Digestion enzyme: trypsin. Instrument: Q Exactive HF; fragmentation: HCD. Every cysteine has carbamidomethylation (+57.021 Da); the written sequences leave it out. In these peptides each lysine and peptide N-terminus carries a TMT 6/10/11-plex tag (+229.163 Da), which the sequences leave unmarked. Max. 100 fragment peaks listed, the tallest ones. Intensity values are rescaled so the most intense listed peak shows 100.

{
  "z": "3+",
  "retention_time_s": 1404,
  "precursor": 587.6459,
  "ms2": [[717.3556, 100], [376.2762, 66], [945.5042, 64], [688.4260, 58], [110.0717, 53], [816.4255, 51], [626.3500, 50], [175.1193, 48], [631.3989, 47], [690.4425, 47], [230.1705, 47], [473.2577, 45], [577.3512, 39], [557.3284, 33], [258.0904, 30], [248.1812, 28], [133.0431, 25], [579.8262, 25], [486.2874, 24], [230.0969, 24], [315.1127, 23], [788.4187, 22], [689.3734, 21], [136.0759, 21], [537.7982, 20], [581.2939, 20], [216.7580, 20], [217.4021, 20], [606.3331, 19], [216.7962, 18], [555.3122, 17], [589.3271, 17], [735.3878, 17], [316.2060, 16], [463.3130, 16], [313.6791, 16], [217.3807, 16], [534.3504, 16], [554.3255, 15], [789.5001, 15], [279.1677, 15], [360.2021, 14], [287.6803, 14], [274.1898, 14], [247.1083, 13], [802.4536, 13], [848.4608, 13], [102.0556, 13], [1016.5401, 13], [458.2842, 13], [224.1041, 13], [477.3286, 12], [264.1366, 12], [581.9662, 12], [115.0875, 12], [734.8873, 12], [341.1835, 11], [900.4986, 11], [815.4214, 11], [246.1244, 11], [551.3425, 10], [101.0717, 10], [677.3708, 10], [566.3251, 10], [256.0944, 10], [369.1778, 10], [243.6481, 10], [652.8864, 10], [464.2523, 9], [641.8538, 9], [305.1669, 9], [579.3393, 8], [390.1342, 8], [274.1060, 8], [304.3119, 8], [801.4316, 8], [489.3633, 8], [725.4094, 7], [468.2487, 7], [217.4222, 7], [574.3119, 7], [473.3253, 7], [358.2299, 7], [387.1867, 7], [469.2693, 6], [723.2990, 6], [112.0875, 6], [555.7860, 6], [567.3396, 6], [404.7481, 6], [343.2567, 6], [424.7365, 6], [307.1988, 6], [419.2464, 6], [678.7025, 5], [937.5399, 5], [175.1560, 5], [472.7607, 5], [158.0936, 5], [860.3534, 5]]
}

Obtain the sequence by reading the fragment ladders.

The precursor m/z of 587.6459 at charge 3+ translates to a neutral mass of 1759.916 Da.

We read the y series from the C-terminus, starting from water plus a proton (19.018):
y1 376.2762: +357.2584 = K(+229.16)
y2 477.3286: +101.0524 = T
y3 534.3504: +57.0218 = G
y4 631.3989: +97.0485 = P
y5 688.4260: +57.0271 = G
y6 848.4608: +160.0348 = C(+57.02)
y7 945.5042: +97.0434 = P
What remains between the final y ion and the whole peptide (MH+)? 815.42 = an open gap

b ladder (N-terminus first), start = proton (1.007):
b(n) 358.2299: +357.2226 = a gap that may be Q, or A + G, after taking off the terminal +229.16 (this step gives no order)
b(n) 486.2874: +128.0575 = Q
b(n) 557.3284: +71.0410 = A
b(n) 717.3556: +160.0272 = C(+57.02)
b(n) 816.4255: +99.0699 = V

Reading, N- to C-terminus: <gap 357.2226>QACVPCGPGTK (unresolved stretches are given as masses).

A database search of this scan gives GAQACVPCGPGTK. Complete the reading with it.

- (tmt)-GA: calculated 357.222, observed 357.2226
Whole peptide: calculated 1759.912 Da, measured 1759.916.

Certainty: confident
Assignments:
Q immonium: 101.0717
C(cam) immonium: 133.0431
cleaved tag: 230.1705
y4-H2O²⁺: 307.1988
int PCG: 315.1127
y4²⁺: 316.2060
b2: 358.2299
y1: 376.2762
y6²⁺: 424.7365
a3: 458.2842
y7-H2O²⁺: 464.2523
b3-NH3: 469.2693
y7²⁺: 473.2577
y2: 477.3286
b3: 486.2874
y3: 534.3504
b4: 557.3284
parent-NH3³⁺: 581.9662
y4: 631.3989
y5: 688.4260
b5: 717.3556
b6: 816.4255
y6: 848.4608
y7: 945.5042